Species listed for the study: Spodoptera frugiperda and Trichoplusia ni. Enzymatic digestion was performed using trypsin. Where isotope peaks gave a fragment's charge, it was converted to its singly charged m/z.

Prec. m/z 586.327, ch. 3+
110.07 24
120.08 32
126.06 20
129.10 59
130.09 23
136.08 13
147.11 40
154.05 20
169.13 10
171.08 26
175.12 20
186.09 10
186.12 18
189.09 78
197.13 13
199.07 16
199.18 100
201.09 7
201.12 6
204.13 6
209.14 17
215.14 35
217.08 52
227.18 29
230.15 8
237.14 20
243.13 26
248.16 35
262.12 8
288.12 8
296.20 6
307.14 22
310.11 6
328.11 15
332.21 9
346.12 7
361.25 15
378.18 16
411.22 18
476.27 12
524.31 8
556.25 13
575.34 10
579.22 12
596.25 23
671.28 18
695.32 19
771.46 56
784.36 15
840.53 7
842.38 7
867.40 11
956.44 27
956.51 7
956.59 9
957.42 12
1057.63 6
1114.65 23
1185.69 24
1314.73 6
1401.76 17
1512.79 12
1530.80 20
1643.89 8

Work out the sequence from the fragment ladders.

Precursor m/z 586.327 at 3+ works out to 1755.959 Da neutral mass.

We read the y series from the C-terminus, starting from water plus a proton (19.018):
y1 147.11: +128.09 = K
y2 248.16: +101.05 = T
y3 361.25: +113.09 = L/I
y4 476.27: +115.02 = D
y5 575.34: +99.07 = V
y7 771.46: +196.12 = a gap that may be P + V (this step gives no order)
y9 956.59: +185.13 = a gap that may be G + K (this step gives no order)
y10 1057.63: +101.04 = T
y11 1114.65: +57.02 = G
y12 1185.69: +71.04 = A
y13 1314.73: +129.04 = E
y14 1401.76: +87.03 = S
y15 1530.80: +129.04 = E
y16 1643.89: +113.09 = L/I
From the final y ion to the full peptide (MH+): 113.08 = L/I

Combined: LLESEAGT<gap 185.13><gap 196.12>VDLTK. These steps give only the mass of each gap. I and L are not distinguished.

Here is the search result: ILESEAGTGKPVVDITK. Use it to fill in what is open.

- GK: calculated 185.116, observed 185.13
- PV: calculated 196.121, observed 196.12
Whole peptide: calculated 1755.962 Da, measured 1755.959.

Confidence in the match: 0.99
Assigned peaks: 129.10: y1-H2O, 130.09: y1-NH3, 147.11: y1, 199.18: a2, 227.18: b2, 230.15: y2-H2O, 248.16: y2, 288.12: int(SEA), 296.20: int(PVV), 328.11: int(ESE-H2O), 346.12: int(ESE), 361.25: y3, 411.22: int(PVVD), 476.27: y4, 524.31: int(PVVDI), 575.34: y5, 771.46: y7, 956.59: y9, 1057.63: y10, 1114.65: y11, 1185.69: y12, 1314.73: y13, 1401.76: y14, 1512.79: y15-H2O, 1530.80: y15, 1643.89: y16